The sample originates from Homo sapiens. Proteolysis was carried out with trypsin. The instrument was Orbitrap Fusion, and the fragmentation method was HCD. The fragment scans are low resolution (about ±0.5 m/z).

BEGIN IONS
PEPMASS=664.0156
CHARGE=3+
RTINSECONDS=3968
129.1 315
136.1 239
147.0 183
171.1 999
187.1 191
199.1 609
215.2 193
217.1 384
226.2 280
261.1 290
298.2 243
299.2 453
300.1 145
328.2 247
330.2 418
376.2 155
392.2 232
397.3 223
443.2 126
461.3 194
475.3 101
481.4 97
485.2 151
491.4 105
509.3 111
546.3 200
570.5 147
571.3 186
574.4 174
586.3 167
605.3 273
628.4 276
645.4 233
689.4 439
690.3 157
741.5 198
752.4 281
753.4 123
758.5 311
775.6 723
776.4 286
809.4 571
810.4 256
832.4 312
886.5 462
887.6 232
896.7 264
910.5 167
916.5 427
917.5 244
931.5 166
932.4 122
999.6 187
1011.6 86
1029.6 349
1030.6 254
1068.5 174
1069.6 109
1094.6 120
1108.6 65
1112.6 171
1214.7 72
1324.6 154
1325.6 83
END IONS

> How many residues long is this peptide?
The peptide has 19 residues.

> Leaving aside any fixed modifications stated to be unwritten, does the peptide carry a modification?
Modifications to report: none.

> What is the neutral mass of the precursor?
Applying (m/z − 1.00728) × 3 yields 1989.025 Da.

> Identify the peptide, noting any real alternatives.
  VVELPKTDEGLGFNVMGGK [99%]

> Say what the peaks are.
129.1: y1-H2O
147.0: y1
171.1: a2
187.1: y2-NH3
199.1: b2
261.1: y3
328.2: b3
392.2: y4
485.2: y14+++
491.4: y5
605.3: y6
741.5: b14-H2O++
752.4: y7
753.4: y7 M+1
775.6: y15++
809.4: y8
810.4: y8 M+1
832.4: y16++
896.7: y17++
1011.6: b9
1068.5: b10
1069.6: b10 M+1
1108.6: y11
1324.6: y13
1325.6: y13 M+1